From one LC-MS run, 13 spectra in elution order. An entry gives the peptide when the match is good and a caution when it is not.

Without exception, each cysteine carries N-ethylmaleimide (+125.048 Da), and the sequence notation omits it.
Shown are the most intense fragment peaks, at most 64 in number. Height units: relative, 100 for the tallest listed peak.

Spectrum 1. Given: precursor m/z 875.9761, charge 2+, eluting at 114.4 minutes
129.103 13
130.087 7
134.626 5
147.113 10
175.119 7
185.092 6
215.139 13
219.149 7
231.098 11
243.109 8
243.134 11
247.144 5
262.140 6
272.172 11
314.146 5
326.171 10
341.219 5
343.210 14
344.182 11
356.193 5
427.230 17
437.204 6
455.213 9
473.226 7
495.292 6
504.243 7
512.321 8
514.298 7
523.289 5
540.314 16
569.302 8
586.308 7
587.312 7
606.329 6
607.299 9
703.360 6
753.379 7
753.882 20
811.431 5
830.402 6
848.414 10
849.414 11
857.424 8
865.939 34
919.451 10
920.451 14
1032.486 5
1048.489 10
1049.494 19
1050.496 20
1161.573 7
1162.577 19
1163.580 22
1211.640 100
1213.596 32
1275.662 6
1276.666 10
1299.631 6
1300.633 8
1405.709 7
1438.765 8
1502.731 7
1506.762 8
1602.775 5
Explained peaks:
y1 +R 175.119
y2 +P 272.172
y3 +A 343.210
y12 1211.640
y12 2+ 606.329
y14 +NL 1438.765
b4 427.230
b5 +L 540.314
b5-NH3 523.289
a5 512.321
int(AQN) 314.146
int(QNL) 356.193
Peptide: IAQNLPSGQSGQ(+0.98)LIAPR
Confidence: 45%
Lower-ranked matches: IAQNLPSGQ(+0.98)SGQLIAPR (confidence 40%)
These differ only in where the modification sits.
Neutral mass: 1749.938 Da

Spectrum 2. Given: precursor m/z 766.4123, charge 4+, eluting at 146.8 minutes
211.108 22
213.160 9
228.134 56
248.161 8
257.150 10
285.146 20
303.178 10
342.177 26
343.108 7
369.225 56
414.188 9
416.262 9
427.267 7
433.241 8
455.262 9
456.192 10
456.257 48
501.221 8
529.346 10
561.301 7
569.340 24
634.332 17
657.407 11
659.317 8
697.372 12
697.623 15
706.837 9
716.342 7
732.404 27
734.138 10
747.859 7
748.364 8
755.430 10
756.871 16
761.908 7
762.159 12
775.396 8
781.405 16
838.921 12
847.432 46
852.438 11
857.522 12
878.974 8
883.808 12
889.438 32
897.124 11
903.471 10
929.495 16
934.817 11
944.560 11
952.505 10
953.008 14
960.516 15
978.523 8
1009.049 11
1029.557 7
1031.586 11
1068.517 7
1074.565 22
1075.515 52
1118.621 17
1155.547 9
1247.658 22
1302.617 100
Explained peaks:
y12 2+ 781.405
y13 2+ +D 838.921
y15 2+ +VK 952.505
y16 2+ +L 1009.049
y22 3+ 883.808
y23 3+ +H 929.495
y23 4+ 697.372
y24 3+ +F 978.523
y24 4+ 734.138
b22 3+ 897.124
b23 3+ +L 934.817
parent-NH3 4+ 761.908
y23 4+ 13C 697.623
parent-NH3 4+ 13C 762.159
y15 2+ 13C 953.008
Peptide: KFHGFIDTVLVKDYHQRPYTENLLK with an M+1 precursor
Confidence: 75%
Lower-ranked matches: none in contention
Neutral mass: 3061.620 Da (M+1 peak)

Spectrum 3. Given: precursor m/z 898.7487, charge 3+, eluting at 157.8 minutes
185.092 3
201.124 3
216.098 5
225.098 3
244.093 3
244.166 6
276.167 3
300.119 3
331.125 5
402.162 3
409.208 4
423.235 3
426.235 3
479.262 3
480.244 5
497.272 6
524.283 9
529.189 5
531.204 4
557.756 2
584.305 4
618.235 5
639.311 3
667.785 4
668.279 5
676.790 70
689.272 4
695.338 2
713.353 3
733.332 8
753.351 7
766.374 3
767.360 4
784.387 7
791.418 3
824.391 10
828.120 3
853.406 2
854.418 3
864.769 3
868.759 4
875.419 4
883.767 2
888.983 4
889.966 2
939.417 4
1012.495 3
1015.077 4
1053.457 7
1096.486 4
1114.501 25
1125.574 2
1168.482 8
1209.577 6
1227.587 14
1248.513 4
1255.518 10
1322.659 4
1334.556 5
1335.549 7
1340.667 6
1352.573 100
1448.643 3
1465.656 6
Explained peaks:
y2 +TR 276.167
y3 +F 423.235
y4 +T 524.283
y5 +D 639.311
y6 +N 753.351
y7 +A 824.391
y8 +D 939.417
y9 +N 1053.457
y10 +D 1168.482
y11 +S 1255.518
y12 +P 1352.573
y12 2+ 676.790
y13 +L 1465.656
y13 2+ 733.332
b2 +QS 216.098
b4 +PL 426.235
b5 +A 497.272
b6 +S 584.305
b7 +E 713.353
b8 +A 784.387
b11 +SQD 1114.501
b12 +L 1227.587
b13 +L 1340.667
y12-H2O 1334.556
y12-NH3 1335.549
y12-H2O 2+ 667.785
y12-NH3 2+ 668.279
y13-NH3 1448.643
b4-NH3 409.208
b5-H2O 479.262
b5-NH3 480.244
b7-H2O 695.338
b8-H2O 766.374
b8-NH3 767.360
b9-H2O 853.406
b11-H2O 1096.486
b12-H2O 1209.577
b13-H2O 1322.659
int(SP) 185.092
int(QD) 244.093
int(PSD) 300.119
int(SQD) 331.125
int(ASQD) 402.162
int(PSDND) 529.189
Peptide: QSPLASEASQDLLPSDNDANDTFTR with an M+2 precursor
Confidence: 99%
Lower-ranked matches: none in contention
Theoretical neutral mass: 2691.2260 Da; Protein: Multifunctional protein r (r, P05990); Species: Drosophila melanogaster; Neutral mass: 2693.224 Da (M+2 peak); Order taken from the database: Q1-S2, P3-L4, S9-D11, T24-R25

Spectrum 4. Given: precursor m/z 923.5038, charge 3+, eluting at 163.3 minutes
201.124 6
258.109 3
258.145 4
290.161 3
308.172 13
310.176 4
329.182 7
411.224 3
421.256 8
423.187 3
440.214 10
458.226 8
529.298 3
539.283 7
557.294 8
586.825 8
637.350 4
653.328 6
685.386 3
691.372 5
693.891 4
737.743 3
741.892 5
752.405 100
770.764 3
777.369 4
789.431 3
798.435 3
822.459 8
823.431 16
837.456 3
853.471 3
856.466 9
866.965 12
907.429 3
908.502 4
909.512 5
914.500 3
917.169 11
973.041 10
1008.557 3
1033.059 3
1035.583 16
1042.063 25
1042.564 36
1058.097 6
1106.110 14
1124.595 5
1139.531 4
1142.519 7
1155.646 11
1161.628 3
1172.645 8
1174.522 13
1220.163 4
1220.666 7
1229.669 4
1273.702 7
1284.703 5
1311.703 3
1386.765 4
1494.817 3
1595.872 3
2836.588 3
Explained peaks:
y2 +YK 310.176
y3 +T 411.224
y5 +AG 539.283
y6 +N 653.328
y8 +AV 823.431
y10 +LV 1035.583
y11 +H 1172.645
y11 2+ 586.825
y12 +T 1273.702
y12 2+ 637.350
y13 +I 1386.765
y13 2+ 693.891
y15 2+ +KE 822.459
y19 2+ 1042.063
y20 2+ +K 1106.110
y21 2+ +V 1155.646
y22 2+ +E 1220.163
y23 3+ +A 837.456
y24 3+ +G 856.466
b2 +SL 201.124
b3 +G 258.145
b4 +A 329.182
b5 +E 458.226
b6 +V 557.294
b7 +K 685.386
b11 1124.595
b13 2+ +KE 691.372
b14 +I 1494.817
b15 +T 1595.872
b15 2+ 798.435
b16 2+ +H 866.965
b18 2+ +LV 973.041
b19 2+ +A 1008.557
b20 2+ +V 1058.097
b24 2+ 1229.669
y19-H2O 2+ 1033.059
b5-H2O 440.214
b15-H2O 2+ 789.431
b17-H2O 2+ 914.500
b24-H2O 2+ 1220.666
a6 529.298
parent-H2O 3+ 917.169
int(GAE) 258.109
int(HLVA) 421.256
y19 2+ 13C 1042.564
Peptide: SLGAEVKPNIDKEITHLVAVNAGTYK with an M+1 precursor
Confidence: 99%
Lower-ranked matches: none in contention
Theoretical neutral mass: 2766.4916 Da; Protein: RNA polymerase II subunit A C-terminal domain phosphatase (Fcp1, Q8MQY2); Species: Drosophila melanogaster; Neutral mass: 2767.490 Da (M+1 peak); Order taken from the database: S1-L2, P8-D11, K12-E13, L17-V18, A22-G23, Y25-K26

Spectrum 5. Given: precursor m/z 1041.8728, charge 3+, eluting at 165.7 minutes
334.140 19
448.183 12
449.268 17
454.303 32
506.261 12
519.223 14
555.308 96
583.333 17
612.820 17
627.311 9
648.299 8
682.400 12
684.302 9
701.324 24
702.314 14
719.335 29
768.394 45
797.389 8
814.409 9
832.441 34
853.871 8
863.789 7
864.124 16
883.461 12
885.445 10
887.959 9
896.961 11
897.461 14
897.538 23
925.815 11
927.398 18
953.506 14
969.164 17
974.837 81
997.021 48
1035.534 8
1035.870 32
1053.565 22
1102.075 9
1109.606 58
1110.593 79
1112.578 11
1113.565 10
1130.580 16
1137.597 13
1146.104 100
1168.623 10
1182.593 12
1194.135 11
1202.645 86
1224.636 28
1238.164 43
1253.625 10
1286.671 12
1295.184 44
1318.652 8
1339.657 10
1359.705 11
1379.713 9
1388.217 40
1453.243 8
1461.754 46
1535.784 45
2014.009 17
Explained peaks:
y5 583.333
y6 +V 682.400
y8 2+ +SK 449.268
y10 +PD 1109.606
y10 2+ 555.308
y11 +D 1224.636
y11 2+ 612.820
y12 +D 1339.657
y14 +PV 1535.784
y14 2+ 768.394
y15 2+ +K 832.441
y16 2+ +E 896.961
y17 2+ +I 953.506
y18 2+ +S 997.021
y19 2+ +L 1053.565
y20 2+ +N 1110.593
y21 2+ +A 1146.104
y22 2+ +L 1202.645
y23 2+ +A 1238.164
y24 2+ +N 1295.184
y25 2+ +E 1359.705
y26 2+ +G 1388.217
y26 3+ 925.815
y27 2+ +F 1461.754
y27 3+ 974.837
b6 648.299
b7 +A 719.335
b11 1130.580
b19 2014.009
y16-H2O 2+ 887.959
y20-NH3 2+ 1102.075
y21-NH3 2+ 1137.597
y22-NH3 2+ 1194.135
y24-NH3 2+ 1286.671
y26-NH3 2+ 1379.713
y27-NH3 2+ 1453.243
b7-H2O 701.324
b7-NH3 702.314
b8-H2O 814.409
b9-H2O 885.445
b11-H2O 1112.578
parent-H2O 3+ 1035.534
parent-NH3 3+ 1035.870
int(FGE) 334.140
int(FGEN) 448.183
y16 2+ 13C 897.461
Peptide: SIFGENALANLSIEKPVDDPDSKVTGHIR with an M+1 precursor
Confidence: 99%
Lower-ranked matches: none in contention
Theoretical neutral mass: 3121.6044 Da; Protein: Coatomer subunit beta (betaCOP, P45437); Species: Drosophila melanogaster; Neutral mass: 3122.597 Da (M+1 peak); Order taken from the database: S1-I2, P16-V17, P20-D21, S22-K23, T25-R29

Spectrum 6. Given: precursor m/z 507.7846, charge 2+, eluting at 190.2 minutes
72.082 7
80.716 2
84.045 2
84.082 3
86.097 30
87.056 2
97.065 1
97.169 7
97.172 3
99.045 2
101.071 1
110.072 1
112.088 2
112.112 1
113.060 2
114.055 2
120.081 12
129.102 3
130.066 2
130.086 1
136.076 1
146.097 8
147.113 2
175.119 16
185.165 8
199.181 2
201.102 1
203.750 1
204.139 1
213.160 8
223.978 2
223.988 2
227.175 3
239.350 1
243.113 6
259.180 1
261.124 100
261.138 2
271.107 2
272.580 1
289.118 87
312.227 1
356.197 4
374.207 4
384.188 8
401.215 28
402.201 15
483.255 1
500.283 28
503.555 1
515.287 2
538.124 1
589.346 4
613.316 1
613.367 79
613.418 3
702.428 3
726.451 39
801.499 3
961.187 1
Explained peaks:
y1 +R 175.119
y3 +PE 401.215
y4 +V 500.283
y5 +L 613.367
y6 +I 726.451
b2 +(+26.02)-DF 289.118
b3 +I 402.201
b4 +L 515.287
y4-NH3 483.255
b2-H2O 271.107
b3-H2O 384.188
a1 114.055
a2 261.124
a3 374.207
int(LV-CO) 185.165
int(IL-CO) 199.181
int(LV) 213.160
int(IL) 227.175
imm V 72.082
imm E-H2O 84.045
imm L/I 86.097
imm R-NH3 112.088
imm F 120.081
Peptide: (+26.02)-DFILVPER
Confidence: 70%
Lower-ranked matches: none in contention
Neutral mass: 1013.555 Da

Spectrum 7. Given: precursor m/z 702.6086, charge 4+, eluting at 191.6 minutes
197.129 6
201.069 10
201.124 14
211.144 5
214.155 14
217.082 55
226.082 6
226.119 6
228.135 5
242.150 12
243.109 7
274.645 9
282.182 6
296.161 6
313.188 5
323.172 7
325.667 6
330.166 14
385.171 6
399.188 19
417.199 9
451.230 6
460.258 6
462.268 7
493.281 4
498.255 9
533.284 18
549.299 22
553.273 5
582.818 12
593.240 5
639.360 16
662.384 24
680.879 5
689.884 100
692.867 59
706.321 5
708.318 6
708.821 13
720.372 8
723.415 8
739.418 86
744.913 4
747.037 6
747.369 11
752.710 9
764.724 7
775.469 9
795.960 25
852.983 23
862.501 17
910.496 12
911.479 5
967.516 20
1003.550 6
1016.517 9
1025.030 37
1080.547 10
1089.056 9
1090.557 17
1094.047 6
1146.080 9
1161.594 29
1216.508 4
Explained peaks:
y8 2+ 533.284
y9 2+ +V 582.818
y10 2+ +L 639.360
y11 2+ +T 689.884
y11 3+ 460.258
y12 2+ +V 739.418
y12 3+ 493.281
y13 2+ +L 795.960
y14 2+ +N 852.983
y15 2+ +D 910.496
y16 2+ +N 967.516
y17 2+ +D 1025.030
y18 2+ +Q 1089.056
y19 2+ +N 1146.080
b2 +SE 217.082
b3 +L 330.166
b4 +S 417.199
b11 1216.508
y7-NH3 911.479
y11-H2O 2+ 680.879
y17-NH3 2+ 1016.517
y18-NH3 2+ 1080.547
b4-H2O 399.188
b5-H2O 498.255
int(LS) 201.124
int(NL) 228.135
int(NQ) 243.109
Peptide: SELSVNQDNDNLVTLVHTVSFYRR with an M+1 precursor
Confidence: 99%
Lower-ranked matches: none in contention
Theoretical neutral mass: 2805.4046 Da; Protein: Anillin (scra, Q9V4P1); Species: Drosophila melanogaster; Neutral mass: 2806.405 Da (M+1 peak); Order taken from the database: S1-E2, H17-R24

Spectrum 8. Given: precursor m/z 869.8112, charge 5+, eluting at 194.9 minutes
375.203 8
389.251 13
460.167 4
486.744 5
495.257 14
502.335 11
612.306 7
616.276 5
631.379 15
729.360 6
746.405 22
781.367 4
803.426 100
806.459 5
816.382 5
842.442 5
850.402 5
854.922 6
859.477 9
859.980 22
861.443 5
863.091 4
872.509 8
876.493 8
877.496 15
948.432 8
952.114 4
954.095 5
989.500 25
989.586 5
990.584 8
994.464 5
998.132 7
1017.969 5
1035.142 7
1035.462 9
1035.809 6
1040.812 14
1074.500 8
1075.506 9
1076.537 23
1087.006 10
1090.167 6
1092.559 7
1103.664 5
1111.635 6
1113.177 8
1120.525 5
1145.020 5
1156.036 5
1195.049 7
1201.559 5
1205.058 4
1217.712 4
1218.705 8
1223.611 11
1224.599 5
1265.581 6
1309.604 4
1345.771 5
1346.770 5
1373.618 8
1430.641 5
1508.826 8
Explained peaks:
y3 +TLR 389.251
y4 +I 502.335
y5 +E 631.379
y6 +D 746.405
y7 +G 803.426
y8 +W 989.500
y8 2+ 495.257
y9 +S 1076.537
y10 +F 1223.611
y10 2+ 612.306
b3 +FLN 375.203
b8 948.432
b28 3+ 1040.812
y8-NH3 2+ 486.744
b7-NH3 816.382
int(NSEE) 460.167
Peptide: FLNSEELDPNSVLHDSSKPHPM(+15.99)SIENGEFSWGDEITLR with an M+2 precursor
Confidence: 75%
Lower-ranked matches: FLNSEELDPNSVLHDSSKPHPM(+15.99)SIEN(+0.98)GEFSWGDEITLR with an M+1 precursor (confidence 10%)
A deamidated peptide is hard to tell from a heavier isotope of the unmodified one.
Neutral mass: 4344.020 Da (M+2 peak)

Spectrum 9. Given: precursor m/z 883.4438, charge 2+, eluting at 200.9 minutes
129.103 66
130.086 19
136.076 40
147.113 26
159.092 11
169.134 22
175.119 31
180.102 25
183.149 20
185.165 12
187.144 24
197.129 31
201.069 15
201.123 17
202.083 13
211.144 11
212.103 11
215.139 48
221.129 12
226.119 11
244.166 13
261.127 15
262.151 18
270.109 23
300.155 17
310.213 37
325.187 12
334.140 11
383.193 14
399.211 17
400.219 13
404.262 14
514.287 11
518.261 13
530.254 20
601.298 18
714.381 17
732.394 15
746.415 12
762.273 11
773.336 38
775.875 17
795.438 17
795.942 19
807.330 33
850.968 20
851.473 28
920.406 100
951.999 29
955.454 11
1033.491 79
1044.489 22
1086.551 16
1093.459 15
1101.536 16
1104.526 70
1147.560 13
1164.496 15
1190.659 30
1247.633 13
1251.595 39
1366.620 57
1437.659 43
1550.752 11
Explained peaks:
y1 +R 175.119
y2 +S 262.151
y3 +H 399.211
y4 +M 530.254
y6 +NE 773.336
y7 +F 920.406
y8 +L 1033.491
y9 +A 1104.526
y10 +F 1251.595
y11 +D 1366.620
y12 +A 1437.659
y13 +I 1550.752
y13 2+ 775.875
b2 +LT 215.139
b5 +IAD 514.287
b7 +FA 732.394
b2-H2O 197.129
b3-H2O 310.213
b7-H2O 714.381
a2 187.144
int(IAD) 300.155
int(ADF) 334.140
Peptide: LTIADFALFNEMHSR with an M+1 precursor
Confidence: 99%
Lower-ranked matches: none in contention
Theoretical neutral mass: 1763.8665 Da; Protein: Bifunctional glutamate/proline--tRNA ligase (GluProRS, P28668); Species: Drosophila melanogaster; Neutral mass: 1764.873 Da (M+1 peak); Order taken from the database: L1-T2, N10-E11

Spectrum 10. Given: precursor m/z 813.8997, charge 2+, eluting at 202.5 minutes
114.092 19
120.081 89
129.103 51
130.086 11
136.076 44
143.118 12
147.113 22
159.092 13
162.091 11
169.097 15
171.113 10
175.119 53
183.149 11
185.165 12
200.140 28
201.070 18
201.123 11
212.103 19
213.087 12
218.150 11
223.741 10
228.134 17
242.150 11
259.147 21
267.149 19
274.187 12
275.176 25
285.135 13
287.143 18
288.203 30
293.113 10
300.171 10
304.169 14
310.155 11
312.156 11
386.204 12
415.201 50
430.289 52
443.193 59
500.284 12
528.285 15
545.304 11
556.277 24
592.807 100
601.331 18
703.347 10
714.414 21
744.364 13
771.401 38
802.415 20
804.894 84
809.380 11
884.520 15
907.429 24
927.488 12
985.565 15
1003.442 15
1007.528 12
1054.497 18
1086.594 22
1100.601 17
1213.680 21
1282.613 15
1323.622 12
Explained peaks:
y1 +R 175.119
y2 +V 274.187
y3 +R 430.289
y9 2+ 592.807
b3 +(+42.01)-VWD 443.193
b4 +L 556.277
b5 +F 703.347
y4-NH3 528.285
y6-NH3 744.364
y7-NH3 907.429
y8-NH3 1054.497
y10-NH3 1282.613
b2-H2O 310.155
a1 114.092
a2 300.171
a3 415.201
parent-H2O 2+ 804.894
int(YE) 293.113
imm F 120.081
imm Y 136.076
imm W 159.092
Peptide: (+42.01)-VWDLFYESDRVR
Confidence: 90%
Lower-ranked matches: none in contention
Theoretical neutral mass: 1625.7838 Da; Mass error: +0.6 ppm; Protein: Eukaryotic translation initiation factor 3 subunit C (eIF3c, A1ZAX1); Species: Drosophila melanogaster; Neutral mass: 1625.785 Da; Order taken from the database: V1-D3, Y6-D9

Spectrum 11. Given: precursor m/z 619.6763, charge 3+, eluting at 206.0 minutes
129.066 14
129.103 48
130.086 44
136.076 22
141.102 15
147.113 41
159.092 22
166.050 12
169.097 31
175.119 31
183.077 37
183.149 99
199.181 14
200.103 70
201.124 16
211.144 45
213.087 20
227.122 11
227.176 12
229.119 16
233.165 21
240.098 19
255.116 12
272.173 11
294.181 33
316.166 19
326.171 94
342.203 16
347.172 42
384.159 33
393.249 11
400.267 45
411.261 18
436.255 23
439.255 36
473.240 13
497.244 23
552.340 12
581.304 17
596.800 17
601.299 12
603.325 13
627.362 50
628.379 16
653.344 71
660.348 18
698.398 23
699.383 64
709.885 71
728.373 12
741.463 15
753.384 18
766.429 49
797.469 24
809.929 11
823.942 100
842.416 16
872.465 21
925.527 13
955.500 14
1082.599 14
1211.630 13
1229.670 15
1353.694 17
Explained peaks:
y1 +K 147.113
y2 +F 294.181
y4 +AA 436.255
y10 2+ 596.800
y11 2+ +L 653.344
y12 2+ +L 709.885
y13 2+ +L 766.429
y14 2+ +D 823.942
b2 +(+26.02)-LA 211.144
b3 +D 326.171
b4 +L 439.255
b5 +L 552.340
y1-H2O 129.103
y1-NH3 130.086
a2 183.149
a4 411.261
int(LL-CO) 199.181
int(DL-CO) 201.124
int(LL) 227.176
int(DL) 229.119
int(DLL) 342.203
Peptide: (+26.02)-LADLLLQEERVDAAFK
Confidence: 70%
Lower-ranked matches: none in contention
Neutral mass: 1856.007 Da

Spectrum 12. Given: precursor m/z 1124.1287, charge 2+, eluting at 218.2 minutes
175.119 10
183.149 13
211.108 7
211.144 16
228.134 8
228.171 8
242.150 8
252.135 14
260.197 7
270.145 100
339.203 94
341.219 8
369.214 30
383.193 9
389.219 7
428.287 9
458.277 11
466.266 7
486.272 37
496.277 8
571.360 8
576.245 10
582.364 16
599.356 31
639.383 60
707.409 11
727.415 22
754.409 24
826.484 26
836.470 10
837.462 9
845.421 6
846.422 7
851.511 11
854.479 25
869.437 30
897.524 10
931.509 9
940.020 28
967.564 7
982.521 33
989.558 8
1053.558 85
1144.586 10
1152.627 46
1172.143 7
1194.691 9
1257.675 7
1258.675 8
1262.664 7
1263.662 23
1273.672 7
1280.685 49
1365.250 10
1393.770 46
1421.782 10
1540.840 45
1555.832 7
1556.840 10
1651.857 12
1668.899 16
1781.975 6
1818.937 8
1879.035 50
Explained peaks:
y2 +IK 260.197
y4 +PA 428.287
y6 +PG 582.364
y7 +G 639.383
y8 +D 754.409
y9 +D 869.437
y10 +L 982.521
y11 +A 1053.558
y12 +V 1152.627
y13 +Q 1280.685
y14 +I 1393.770
y15 +F 1540.840
y16 +Q 1668.899
y17 +L 1781.975
y18 +P 1879.035
y18 2+ 940.020
y19 2+ +V 989.558
b2 +(+42.01)-LN 270.145
b3 +V 369.214
b4 +P 466.266
b6 +LQ 707.409
b7 +F 854.479
b8 +I 967.564
b10 +QV 1194.691
y13-H2O 1262.664
y13-NH3 1263.662
y16-NH3 1651.857
y18-NH3 2+ 931.509
b2-H2O 252.135
b7-H2O 836.470
a2 242.150
a3 341.219
a7 826.484
int(PL-CO) 183.149
int(PL) 211.144
int(QV) 228.134
int(PLQ) 339.203
int(LQF) 389.219
int(PLQF) 486.272
int(PLQFI) 599.356
int(PLQFIQ) 727.415
Peptide: (+42.01)-LNVPLQFIQVALDDGPGPAIK
Confidence: 25%
Lower-ranked matches: none in contention
Neutral mass: 2246.243 Da

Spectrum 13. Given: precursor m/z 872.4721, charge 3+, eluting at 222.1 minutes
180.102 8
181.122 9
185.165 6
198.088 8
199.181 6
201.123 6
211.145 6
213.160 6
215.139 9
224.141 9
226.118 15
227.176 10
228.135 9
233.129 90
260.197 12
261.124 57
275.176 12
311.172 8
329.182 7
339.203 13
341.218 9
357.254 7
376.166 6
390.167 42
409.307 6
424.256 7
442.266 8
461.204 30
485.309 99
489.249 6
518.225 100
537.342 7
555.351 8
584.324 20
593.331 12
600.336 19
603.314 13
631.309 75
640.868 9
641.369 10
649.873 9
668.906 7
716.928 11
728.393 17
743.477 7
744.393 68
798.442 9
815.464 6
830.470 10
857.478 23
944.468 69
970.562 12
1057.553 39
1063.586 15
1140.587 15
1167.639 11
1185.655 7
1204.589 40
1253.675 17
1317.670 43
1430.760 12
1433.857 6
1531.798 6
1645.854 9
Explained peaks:
y2 +LK 260.197
y4 +PQ 485.309
y5 +D 600.336
y6 +Q 728.393
y8 +SE 944.468
y9 +L 1057.553
y10 +M(+15.99) 1204.589
y11 +L 1317.670
y12 +I 1430.760
y13 +T 1531.798
y14 +N 1645.854
b2 +(+26.02)-AY 261.124
b3 +E 390.167
b4 +A 461.204
b5 +G 518.225
b6 +I 631.309
b7 +I 744.393
b8 +L 857.478
b9 +L 970.562
b11 +NT 1185.655
y10-CH4SO 1140.587
y11-CH4SO 1253.675
b11-H2O 1167.639
a2 233.129
a6 603.314
int(II-CO) 199.181
int(LS) 201.123
int(TI) 215.139
int(PQ) 226.118
int(II) 227.176
int(LN) 228.135
int(LNT-H2O) 311.172
int(LNT) 329.182
int(PQL) 339.203
int(LLN) 341.218
int(LLNT) 442.266
Peptide: (+26.02)-AYEAGIILLNTILM(+15.99)LSEQDPQLK
Confidence: 85%
Lower-ranked matches: none in contention
Theoretical neutral mass: 2614.3928 Da; Mass error: +0.6 ppm; Protein: E3 ubiquitin-protein ligase hyd (hyd, P51592); Species: Drosophila melanogaster; Neutral mass: 2614.394 Da; Order taken from the database: A1-Y2, S16-E17, P20-Q21, L22-K23

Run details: Sample: Drosophila melanogaster. S2R+ cells depleted by dsRNA over 6 days, MG132 for 6 h before RIPA lysis; SILAC heavy/light lysates mixed 1:1, in-gel trypsin digestion, C18 StageTips; LC-MS/MS on Q Exactive Plus, MaxQuant quantification. Recorded for this sample: strain: S2R+; material: cells; genotype: control knockdown (lacZ dsRNA). The protease used was trypsin. Instrument and fragmentation method: Q Exactive Plus, HCD.